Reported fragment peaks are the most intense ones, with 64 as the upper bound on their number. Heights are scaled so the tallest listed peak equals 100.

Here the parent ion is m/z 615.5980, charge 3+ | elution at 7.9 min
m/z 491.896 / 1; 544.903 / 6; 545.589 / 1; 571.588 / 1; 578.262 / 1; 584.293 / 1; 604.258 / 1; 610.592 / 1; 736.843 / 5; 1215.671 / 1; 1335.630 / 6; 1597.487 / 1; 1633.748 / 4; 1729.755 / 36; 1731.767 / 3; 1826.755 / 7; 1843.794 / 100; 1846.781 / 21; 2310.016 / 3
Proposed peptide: DPC[+57.0215]HGVTC[+57.0215]RPQETC[+57.0215]K (0.60)
Observed mass: 1843.772 Da
Peak annotations: 544.903 y(13)+++, 736.843 y(12)++, 1335.630 y(11), 1729.755 y(14)

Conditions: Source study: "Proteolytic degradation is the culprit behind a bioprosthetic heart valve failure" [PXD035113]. Organism: Homo sapiens. enzyme=trypsin. The experiment used maXis as its mass spectrometer.